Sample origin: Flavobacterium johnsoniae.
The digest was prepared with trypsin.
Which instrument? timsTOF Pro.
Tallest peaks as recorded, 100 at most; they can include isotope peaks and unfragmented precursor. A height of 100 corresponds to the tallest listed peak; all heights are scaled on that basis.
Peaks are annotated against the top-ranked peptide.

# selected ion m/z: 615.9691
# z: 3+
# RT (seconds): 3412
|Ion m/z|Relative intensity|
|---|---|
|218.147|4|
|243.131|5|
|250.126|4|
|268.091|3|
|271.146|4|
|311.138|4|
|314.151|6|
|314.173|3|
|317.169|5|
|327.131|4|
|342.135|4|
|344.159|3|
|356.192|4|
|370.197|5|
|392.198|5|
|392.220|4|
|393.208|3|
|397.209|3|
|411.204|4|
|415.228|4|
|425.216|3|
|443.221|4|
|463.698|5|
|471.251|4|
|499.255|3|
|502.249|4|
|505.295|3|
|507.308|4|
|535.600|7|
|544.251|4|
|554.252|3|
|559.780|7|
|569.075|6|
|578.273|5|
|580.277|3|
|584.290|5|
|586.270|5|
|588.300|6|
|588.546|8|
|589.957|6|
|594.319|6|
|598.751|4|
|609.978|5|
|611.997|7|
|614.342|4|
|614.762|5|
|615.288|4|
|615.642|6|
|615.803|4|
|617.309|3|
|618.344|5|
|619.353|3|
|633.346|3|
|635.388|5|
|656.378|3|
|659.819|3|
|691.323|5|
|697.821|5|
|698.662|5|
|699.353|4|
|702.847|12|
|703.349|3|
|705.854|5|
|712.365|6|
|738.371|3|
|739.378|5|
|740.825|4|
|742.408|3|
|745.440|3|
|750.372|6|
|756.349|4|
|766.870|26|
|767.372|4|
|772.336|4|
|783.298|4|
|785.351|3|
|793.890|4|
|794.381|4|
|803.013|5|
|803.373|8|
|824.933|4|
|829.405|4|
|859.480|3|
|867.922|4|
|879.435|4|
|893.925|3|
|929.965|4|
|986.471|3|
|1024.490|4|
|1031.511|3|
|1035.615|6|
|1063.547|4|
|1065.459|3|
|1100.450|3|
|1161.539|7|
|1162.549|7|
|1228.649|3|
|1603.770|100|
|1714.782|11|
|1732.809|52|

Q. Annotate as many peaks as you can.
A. 218.15 -> y2 +AK, 392.22 -> y4 +SS, 505.30 -> y5 +L, 633.35 -> y6 +Q, 1024.49 -> y9 +FED, 1161.54 -> y10 +H, 702.85 -> y13^2 +SGV, 738.37 -> y14^2 +A, 766.87 -> y15^2 +G, 1603.77 -> y16 +A, 1732.81 -> y17 +E, 578.27 -> y17^3, 243.13 -> b2 +IE, 314.17 -> b3 +A, 586.27 -> b7, 793.89 -> y16-NH3^2, 1714.78 -> y17-H2O, 609.98 -> prec-H2O^3, 703.35 -> y13^2 M+1, 767.37 -> y15^2 M+1, 1162.55 -> y10 M+1

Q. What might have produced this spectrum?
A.
#1 IEAGASGVHFEDQLSSAK (0.99)